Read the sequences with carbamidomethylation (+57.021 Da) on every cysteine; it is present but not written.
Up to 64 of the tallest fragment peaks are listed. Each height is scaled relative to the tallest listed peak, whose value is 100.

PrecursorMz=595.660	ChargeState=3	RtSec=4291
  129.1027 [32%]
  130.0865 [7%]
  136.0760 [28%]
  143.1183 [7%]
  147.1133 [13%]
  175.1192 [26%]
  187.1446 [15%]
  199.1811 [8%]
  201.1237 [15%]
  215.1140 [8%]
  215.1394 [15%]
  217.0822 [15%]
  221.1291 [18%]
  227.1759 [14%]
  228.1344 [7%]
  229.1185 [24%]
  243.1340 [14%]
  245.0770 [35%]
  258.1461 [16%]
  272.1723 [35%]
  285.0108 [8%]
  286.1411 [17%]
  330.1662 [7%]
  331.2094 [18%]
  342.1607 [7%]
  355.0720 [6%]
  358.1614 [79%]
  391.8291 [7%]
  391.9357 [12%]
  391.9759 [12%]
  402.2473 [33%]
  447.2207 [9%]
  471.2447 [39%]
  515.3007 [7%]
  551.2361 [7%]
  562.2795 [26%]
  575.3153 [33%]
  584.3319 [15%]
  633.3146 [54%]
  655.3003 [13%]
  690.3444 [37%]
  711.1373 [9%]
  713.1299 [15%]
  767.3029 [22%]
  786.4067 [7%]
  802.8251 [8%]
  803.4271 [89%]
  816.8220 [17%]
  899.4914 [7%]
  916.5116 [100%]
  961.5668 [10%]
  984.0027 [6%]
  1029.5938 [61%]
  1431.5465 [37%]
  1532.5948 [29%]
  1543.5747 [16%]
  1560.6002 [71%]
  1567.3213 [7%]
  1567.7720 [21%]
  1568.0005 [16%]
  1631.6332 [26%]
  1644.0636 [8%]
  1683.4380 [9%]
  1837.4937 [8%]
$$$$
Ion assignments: 147.1133 (y1 +K); 447.2207 (y4 +GEN); 575.3153 (y5 +K); 690.3444 (y6 +D); 803.4271 (y7 +I); 916.5116 (y8 +I); 1029.5938 (y9 +L); 515.3007 (y9++); 286.1411 (b3 +DGI); 129.1027 (y1-H2O); 130.0865 (y1-NH3); 786.4067 (y7-NH3); 899.4914 (y8-NH3); 258.1461 (a3); 358.1614 (int. IDE); 471.2447 (int. IIDE)
Interpretation: DGIIDELLIIDKGENK [almost certain, 98%]
Modified residues: none; Chemical formula: C78H133N19O28; Calculated mass: 1783.9567 Da; Backbone bonds with an ion: 8 of 15; Measured neutral mass: 1783.958 Da; Residues whose order the peaks leave open: D1-I3, I4-L7, G13-N15

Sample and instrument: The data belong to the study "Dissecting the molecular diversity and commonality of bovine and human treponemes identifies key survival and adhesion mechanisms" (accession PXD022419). Digestion of the proteins employed trypsin. Instrument for these spectra: Q Exactive.